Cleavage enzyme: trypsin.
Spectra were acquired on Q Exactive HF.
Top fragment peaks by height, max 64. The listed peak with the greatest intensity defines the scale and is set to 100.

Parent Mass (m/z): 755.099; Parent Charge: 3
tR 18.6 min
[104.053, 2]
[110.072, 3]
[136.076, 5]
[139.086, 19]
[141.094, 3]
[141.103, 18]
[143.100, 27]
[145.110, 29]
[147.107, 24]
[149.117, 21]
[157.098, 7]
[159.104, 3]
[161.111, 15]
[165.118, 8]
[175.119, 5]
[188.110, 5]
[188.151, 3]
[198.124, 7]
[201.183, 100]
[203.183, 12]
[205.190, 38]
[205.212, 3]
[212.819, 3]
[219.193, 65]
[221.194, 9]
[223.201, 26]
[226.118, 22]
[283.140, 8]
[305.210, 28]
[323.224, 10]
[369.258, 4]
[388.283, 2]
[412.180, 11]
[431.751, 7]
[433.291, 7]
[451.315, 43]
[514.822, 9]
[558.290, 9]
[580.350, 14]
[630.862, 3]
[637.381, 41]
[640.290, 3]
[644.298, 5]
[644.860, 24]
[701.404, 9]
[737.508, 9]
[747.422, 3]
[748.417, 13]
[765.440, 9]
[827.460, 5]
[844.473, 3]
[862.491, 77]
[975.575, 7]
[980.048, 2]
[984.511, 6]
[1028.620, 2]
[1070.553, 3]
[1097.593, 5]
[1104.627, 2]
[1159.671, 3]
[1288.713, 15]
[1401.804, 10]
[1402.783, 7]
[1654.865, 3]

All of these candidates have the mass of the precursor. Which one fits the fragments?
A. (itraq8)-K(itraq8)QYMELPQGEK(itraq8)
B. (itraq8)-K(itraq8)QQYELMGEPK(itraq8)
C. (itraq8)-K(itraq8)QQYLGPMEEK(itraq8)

(itraq8)-K(itraq8)QYMELPQGEK(itraq8), labeled A.

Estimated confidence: very high, 99%
Peak annotations:
| m/z | ion |
|---|---|
| 862.49 | y5 |
| 451.32 | y1 |
| 637.38 | y3 |
| 305.21 | tag ion |
| 644.86 | b5^2 |
| 1288.71 | b5 |
| 580.35 | y2 |
| 748.42 | y4-NH3 |
| 412.18 | int(PQGE) |
| 1401.80 | b6 |
| 765.44 | y4 |
| 701.40 | b6^2 |
| 514.82 | b3^2 |
| 737.51 | b1 |
| 283.14 | int(PQG) |
| 431.75 | y5^2 |
| 975.58 | y6 |
| 433.29 | b2^2 |
| 136.08 | immonium Y |
| 369.26 | b1^2 |
| 1159.67 | b4 |
| 844.47 | y5-H2O |
| 747.42 | y4-H2O |
| 1028.62 | b3 |
| 104.05 | immonium M |
| 1104.63 | y7 |